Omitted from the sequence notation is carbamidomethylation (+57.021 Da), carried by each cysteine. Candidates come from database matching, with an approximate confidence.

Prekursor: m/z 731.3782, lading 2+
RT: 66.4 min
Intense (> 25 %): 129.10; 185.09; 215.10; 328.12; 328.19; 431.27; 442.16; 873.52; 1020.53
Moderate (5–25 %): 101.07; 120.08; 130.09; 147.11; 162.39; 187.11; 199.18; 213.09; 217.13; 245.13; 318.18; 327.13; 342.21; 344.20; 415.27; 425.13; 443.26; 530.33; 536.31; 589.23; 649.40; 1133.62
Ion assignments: 120.08 = immonium F; 129.10 = y1-18; 130.09 = y1-17; 147.11 = y1; 185.09 = a2; 213.09 = b2; 217.13 = internal-FP-28; 245.13 = internal-FP; 318.18 = y3; 327.13 = internal-PDN; 328.12 = b3; 344.20 = internal-PFV; 425.13 = b4-17; 431.27 = y4; 442.16 = b4; 443.26 = internal-PFVV; 530.33 = y5; 589.23 = b5; 873.52 = y8
Likeliest peptide: DPDNFPFVVLGNK (99%)
Formula: C68H100N16O20
Calculated monoisotopic mass: 1460.7300 Da
Error: +8.1 ppm
Explained intensity: 66%
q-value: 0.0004
Source protein: Ras-related protein Rab-7a (rab7A, P36411)
Position in protein: 114-126
Likely also present: VDLLNQEIEFLK (2+, m/z 730.91): 215.10 = b2; 328.19 = b3; 536.31 = y4; 649.40 = y5; 1133.62 = y9

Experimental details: The material is from Dictyostelium discoideum. Proteolysis was carried out with trypsin. Spectra from Q Exactive, fragmentation method HCD.